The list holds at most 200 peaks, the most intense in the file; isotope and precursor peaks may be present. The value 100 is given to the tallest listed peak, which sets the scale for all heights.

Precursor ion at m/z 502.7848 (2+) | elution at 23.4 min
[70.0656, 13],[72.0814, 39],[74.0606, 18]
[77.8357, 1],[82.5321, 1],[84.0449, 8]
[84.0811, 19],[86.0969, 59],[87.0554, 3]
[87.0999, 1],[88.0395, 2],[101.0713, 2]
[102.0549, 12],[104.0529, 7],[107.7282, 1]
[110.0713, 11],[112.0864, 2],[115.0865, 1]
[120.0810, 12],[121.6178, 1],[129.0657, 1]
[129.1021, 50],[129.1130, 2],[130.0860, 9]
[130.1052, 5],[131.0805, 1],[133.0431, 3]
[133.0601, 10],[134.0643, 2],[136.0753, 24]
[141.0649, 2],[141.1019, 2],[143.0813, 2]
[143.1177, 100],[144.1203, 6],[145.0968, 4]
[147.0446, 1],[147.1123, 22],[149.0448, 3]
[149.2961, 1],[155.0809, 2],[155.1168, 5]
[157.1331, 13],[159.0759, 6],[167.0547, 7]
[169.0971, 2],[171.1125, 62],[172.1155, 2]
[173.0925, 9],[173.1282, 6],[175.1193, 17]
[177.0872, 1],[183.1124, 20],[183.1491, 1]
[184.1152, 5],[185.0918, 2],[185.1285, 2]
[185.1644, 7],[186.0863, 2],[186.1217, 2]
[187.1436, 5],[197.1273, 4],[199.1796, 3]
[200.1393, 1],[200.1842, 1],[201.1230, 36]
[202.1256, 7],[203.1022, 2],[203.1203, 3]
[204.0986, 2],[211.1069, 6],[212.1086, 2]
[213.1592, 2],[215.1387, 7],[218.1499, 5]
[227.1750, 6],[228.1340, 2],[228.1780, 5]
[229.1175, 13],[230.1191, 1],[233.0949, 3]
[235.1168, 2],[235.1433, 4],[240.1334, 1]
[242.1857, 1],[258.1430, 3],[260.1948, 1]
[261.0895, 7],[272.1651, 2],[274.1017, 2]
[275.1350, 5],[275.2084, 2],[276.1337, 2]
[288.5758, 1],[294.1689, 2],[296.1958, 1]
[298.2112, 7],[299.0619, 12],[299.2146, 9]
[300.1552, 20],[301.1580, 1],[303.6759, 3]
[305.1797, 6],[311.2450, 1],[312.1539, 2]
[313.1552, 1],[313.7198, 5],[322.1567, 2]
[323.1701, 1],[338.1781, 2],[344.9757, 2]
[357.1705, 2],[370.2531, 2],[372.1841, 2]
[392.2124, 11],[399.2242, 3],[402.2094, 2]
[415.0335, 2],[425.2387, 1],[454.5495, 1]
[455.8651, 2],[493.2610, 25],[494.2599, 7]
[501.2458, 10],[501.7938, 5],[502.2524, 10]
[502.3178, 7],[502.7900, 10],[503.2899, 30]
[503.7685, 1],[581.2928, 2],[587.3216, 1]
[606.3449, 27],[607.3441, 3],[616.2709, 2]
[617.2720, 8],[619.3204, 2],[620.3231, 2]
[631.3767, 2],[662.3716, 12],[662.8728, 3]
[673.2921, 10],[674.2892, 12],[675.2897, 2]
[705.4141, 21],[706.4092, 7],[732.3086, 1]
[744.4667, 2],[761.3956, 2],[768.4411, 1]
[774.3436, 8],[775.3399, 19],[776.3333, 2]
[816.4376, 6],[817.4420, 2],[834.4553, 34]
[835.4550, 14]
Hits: {"AVEVITSSAK": 0.99}
Mods: none | Calculated mass: 1003.5550 Da | Mass error: +0.1 ppm | Intensity explained: 58% | Bonds covered: 8 of 9 | Neutral mass: 1003.555 Da | Stretches of unproven order: A1-V2
Identified fragments: 147.1123 (y1); 218.1499 (y2); 305.1797 (y3); 392.2124 (y4); 493.2610 (y5); 606.3449 (y6); 303.6759 (y6++); 705.4141 (y7); 834.4553 (y8); 171.1125 (b2); 300.1552 (b3); 399.2242 (b4); 129.1021 (y1-H2O); 130.0860 (y1-NH3); 200.1393 (y2-H2O); 201.1230 (y2-NH3); 816.4376 (y8-H2O); 143.1177 (a2); 131.0805 (SA-CO internal); 141.0649 (SA-H2O internal); 159.0759 (SA internal); 185.1644 (VI-CO internal); 187.1436 (IT-CO internal); 197.1273 (IT-H2O internal); 211.1069 (VE-H2O internal); 213.1592 (VI internal); 215.1387 (IT internal); 229.1175 (VE internal); 72.0814 (imm V); 74.0606 (imm T); 84.0449 (imm E-H2O); 84.0811 (imm K-NH3); 86.0969 (imm L/I); 102.0549 (imm E); 87.0999 (imm L/I isotope); 130.1052 (y1-H2O isotope); 144.1203 (a2 isotope); 172.1155 (b2 isotope); 202.1256 (y2-NH3 isotope); 212.1086 (VE-H2O internal isotope); 230.1191 (VE internal isotope); 301.1580 (b3 isotope); 494.2599 (y5 isotope); 607.3441 (y6 isotope); 817.4420 (y8-H2O isotope); 835.4550 (y8 isotope)

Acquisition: Protease: trypsin.